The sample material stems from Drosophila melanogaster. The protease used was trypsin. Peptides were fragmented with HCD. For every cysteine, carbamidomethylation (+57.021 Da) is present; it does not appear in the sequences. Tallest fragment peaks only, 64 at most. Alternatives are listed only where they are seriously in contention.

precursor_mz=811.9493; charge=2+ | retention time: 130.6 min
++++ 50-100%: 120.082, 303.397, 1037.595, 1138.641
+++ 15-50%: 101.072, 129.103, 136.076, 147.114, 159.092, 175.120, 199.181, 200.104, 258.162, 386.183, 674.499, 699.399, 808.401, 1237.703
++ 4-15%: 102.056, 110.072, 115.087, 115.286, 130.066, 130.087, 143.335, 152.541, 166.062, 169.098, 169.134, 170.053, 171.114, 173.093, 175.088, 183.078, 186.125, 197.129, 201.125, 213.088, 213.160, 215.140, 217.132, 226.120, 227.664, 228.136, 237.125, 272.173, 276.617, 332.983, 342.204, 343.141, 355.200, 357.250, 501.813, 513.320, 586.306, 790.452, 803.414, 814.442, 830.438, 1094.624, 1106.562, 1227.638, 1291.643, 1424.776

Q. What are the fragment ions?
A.
| m/z | ion |
|---|---|
| 175.120 | y(1)+ |
| 272.173 | y(2)+ |
| 513.320 | y(4)+ |
| 699.399 | y(5)+ |
| 1037.595 | y(8)+ |
| 1138.641 | y(9)+ |
| 1237.703 | y(10)+ |
| 200.104 | b(2)+ |
| 386.183 | b(3)+ |
| 586.306 | b(5)+ |
| 183.078 | b(2)-NH3+ |
| 101.072 | immonium Q |
| 159.092 | immonium W |

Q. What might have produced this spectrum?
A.
1. AQWVTPQIWLQPR [0.99]